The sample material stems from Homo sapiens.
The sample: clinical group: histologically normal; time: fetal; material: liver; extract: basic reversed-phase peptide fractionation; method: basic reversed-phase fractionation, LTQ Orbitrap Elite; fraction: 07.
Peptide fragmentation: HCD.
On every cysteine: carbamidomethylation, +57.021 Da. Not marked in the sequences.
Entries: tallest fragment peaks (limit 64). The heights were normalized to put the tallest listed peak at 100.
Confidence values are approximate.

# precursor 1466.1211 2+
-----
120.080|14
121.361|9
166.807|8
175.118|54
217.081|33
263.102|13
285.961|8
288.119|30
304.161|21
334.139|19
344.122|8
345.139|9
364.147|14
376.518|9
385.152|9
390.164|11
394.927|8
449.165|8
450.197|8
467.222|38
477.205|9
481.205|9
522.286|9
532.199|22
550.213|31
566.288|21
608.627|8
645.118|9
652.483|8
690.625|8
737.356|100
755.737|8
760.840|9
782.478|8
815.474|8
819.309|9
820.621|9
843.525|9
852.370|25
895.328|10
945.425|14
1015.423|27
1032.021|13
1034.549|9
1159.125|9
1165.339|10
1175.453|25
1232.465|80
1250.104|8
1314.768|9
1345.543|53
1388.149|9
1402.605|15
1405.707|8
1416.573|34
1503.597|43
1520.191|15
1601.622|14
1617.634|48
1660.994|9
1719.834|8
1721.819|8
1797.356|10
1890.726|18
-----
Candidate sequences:
1. TDAFDFTDQCLNSALGCYDGNVYER (confidence 90%)
Precursor error: +5.2 ppm | Share of listed intensity explained: 37% | From protein: Peroxisomal acyl-coenzyme A oxidase 2 (ACOX2, Q99424) | Protein positions: 624-648 | Species: Homo sapiens | Precursor neutral mass: 2930.228 Da
Peaks accounted for: y1 +R = 175.118; y2 +E = 304.161; y3 +Y = 467.222; y4 +V = 566.288; y6 +GN = 737.356; b2 +TD = 217.081; b3 +A = 288.119; b5 +FD = 550.213; y3-NH3 = 450.197; b5-H2O = 532.199; internal-DAF = 334.139; internal-TDQ = 345.139; internal-DFT = 364.147; internal-DAFD = 449.165; internal-AFDF = 481.205; immonium F = 120.080